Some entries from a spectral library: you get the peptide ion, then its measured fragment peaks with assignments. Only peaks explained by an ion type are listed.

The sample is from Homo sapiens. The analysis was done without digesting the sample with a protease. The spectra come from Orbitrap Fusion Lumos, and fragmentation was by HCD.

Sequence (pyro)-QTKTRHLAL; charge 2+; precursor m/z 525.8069
110.071;3 <immonium H> | 132.102;5 <y1> | 185.129;7 <y2-H2O> |
203.139;11 <y2> | 213.087;6 <b2> | 251.150;2 <int. HL> |
316.223;2 <y3> | 368.198;10 <b6++> | 415.736;3 <b7-H2O++> |
416.228;3 <b7-NH3++> | 419.766;4 <y7++> | 424.218;2 <b4-H2O> |
424.741;77 <b7++> | 442.230;2 <b4> | 451.254;5 <b8-H2O++> |
451.749;4 <b8-NH3++> | 453.283;3 <y4> | 460.259;100 <b8++> |
516.805;16 <precursor-H2O++> | 598.332;7 <b5> | 609.385;7 <y5> |
710.431;11 <y6> | 718.365;4 <b6-NH3> | 735.391;22 <b6> |
820.480;4 <a7> | 848.475;14 <b7> | 919.509;4 <b8>
Confidence: 99%

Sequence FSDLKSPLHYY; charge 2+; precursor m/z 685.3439
110.071;58 <immonium H> | 120.081;68 <immonium F> | 136.076;100 <immonium Y> |
182.081;97 <y1> | 207.113;20 <a2> | 235.108;22 <b2> |
316.151;16 <int. SDL> | 332.125;26 <b3-H2O> | 345.143;31 <y2> |
350.134;59 <b3> | 482.206;25 <y3> | 513.273;39 <b9++> |
678.347;17 <b6> | 692.342;21 <y5> | 779.373;50 <y6> |
888.483;60 <b8> | 907.466;39 <y7> | 1025.542;42 <b9>
Confidence: 99%

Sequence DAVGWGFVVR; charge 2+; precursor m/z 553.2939
120.081;9 <immonium F> | 159.076;18 <a2> | 159.092;7 <immonium W> |
171.111;2 <int. AV> | 175.119;6 <y1> | 187.071;32 <b2> |
216.113;2 <int. GW-CO> | 244.107;3 <int. GW> | 258.145;2 <a3> |
286.140;7 <b3> | 343.162;5 <b4> | 373.256;3 <y3> |
373.703;7 <y6-NH3++> | 382.216;4 <y6++> | 520.325;6 <y4> |
577.346;47 <y5> | 763.425;24 <y6> | 820.447;100 <y7> |
919.516;13 <y8>
Confidence: 99%

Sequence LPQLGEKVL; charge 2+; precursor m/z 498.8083
132.102;24 <y1> | 183.149;16 <a2> | 211.144;11 <b2> |
226.118;22 <int. PQ> | 231.170;15 <y2> | 297.156;4 <int. GEK-H2O> |
315.166;4 <int. GEK> | 339.203;18 <b3> | 359.265;7 <y3> |
384.734;10 <y7-H2O++> | 396.224;6 <int. PQLG> | 414.235;9 <int. GEKV> |
428.249;8 <int. LGEK> | 433.261;13 <b8++> | 433.753;13 <y8-NH3++> |
442.266;100 <y8++> | 452.286;8 <b4> | 509.308;5 <b5> |
525.268;7 <int. PQLGE> | 527.320;13 <y5-H2O> | 545.332;16 <y5> |
638.351;25 <b6> | 653.362;19 <int. PQLGEK> | 658.415;27 <y6> |
766.444;20 <b7> | 769.449;16 <y7-NH3> | 786.471;16 <y7> |
847.505;4 <b8-H2O> | 865.517;7 <b8> | 883.526;20 <y8>
Confidence: 99%